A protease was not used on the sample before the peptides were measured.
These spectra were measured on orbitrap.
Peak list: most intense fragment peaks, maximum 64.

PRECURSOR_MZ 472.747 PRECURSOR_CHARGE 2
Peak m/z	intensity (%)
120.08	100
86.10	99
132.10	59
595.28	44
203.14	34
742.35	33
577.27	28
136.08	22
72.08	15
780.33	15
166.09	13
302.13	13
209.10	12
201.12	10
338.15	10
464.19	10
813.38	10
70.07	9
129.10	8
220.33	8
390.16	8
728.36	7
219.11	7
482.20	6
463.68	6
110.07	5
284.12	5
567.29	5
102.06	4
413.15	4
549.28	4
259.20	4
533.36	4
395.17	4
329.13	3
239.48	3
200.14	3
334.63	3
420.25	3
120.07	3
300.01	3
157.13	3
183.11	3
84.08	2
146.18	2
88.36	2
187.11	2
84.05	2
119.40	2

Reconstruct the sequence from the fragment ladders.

For the precursor at m/z 472.747 in charge state 2+, the neutral mass is 943.479 Da.

b ions: N-terminus first, starting mass one proton (1.007):
b2 209.10: +208.09 = a gap that may be A + H (this step gives no order)
b3 338.15: +129.05 = E
b4 395.17: +57.02 = G
b5 482.20: +87.03 = S
b6 595.28: +113.08 = L/I
b7 742.35: +147.07 = F
b8 813.38: +71.03 = A
Interval from the last b ion to the full peptide (MH+ less H2O): 113.10 = L/I

So far the sequence reads [208.09]EGSLFAL, with masses in place of the unread parts. Mass does not tell L from I, so L stands for either.

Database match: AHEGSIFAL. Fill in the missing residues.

- AH: calculated 208.096, observed 208.09
Peptide mass: 943.476 Da (calculated).

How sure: confident, 99%
What each peak is:
| m/z | ion |
|---|---|
| 84.05 | imm E-H2O |
| 86.10 | imm L/I |
| 102.06 | imm E |
| 110.07 | imm H |
| 120.08 | imm F |
| 132.10 | y1 |
| 183.11 | internal SI-H2O |
| 201.12 | internal SI |
| 203.14 | y2 |
| 209.10 | b2 |
| 219.11 | internal FA |
| 338.15 | b3 |
| 395.17 | b4 |
| 464.19 | b5-H2O |
| 482.20 | b5 |
| 567.29 | a6 |
| 577.27 | b6-H2O |
| 595.28 | b6 |
| 742.35 | b7 |
| 813.38 | b8 |